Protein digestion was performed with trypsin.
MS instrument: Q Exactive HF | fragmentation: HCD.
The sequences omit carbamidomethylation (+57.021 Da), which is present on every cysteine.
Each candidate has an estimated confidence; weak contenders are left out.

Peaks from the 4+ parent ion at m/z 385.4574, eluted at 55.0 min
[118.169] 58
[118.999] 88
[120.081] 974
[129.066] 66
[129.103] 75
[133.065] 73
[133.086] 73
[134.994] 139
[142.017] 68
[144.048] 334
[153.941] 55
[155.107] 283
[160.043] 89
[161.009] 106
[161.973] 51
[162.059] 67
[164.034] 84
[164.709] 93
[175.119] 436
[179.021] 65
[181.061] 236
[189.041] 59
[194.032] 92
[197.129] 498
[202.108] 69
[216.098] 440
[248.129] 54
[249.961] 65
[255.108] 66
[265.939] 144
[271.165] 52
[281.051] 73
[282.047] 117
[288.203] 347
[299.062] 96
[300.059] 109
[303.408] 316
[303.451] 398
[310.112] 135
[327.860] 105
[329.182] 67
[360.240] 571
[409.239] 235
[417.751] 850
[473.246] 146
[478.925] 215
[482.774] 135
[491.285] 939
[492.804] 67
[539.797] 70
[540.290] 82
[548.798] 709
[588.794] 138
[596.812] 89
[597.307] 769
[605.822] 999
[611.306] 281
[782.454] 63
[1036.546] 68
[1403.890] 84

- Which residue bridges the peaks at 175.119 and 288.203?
  Gap: 113.084 | Match: leucine or isoleucine (L/I) | Residue mass: 113.084

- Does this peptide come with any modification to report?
  No, there is none to report.

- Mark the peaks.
  immonium F = 120.081; y1 = 175.119; b2 = 216.098; y2 = 288.203; y7^3 = 327.860; b3 = 329.182; y5^2 = 360.240; y6-17^2 = 409.239; y6^2 = 417.751; y7-17^2 = 482.774; y7^2 = 491.285; y8-18^2 = 539.797; y8-17^2 = 540.290; y8^2 = 548.798; y9-18^2 = 596.812; y9-17^2 = 597.307; y9^2 = 605.822

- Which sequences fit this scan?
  {"SQLNDFDRFKLR": 0.99}

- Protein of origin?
  Large ribosomal subunit protein eL14 (RpL14, Q95ZE8), residues 102 to 113.

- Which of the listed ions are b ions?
  b2 and b3.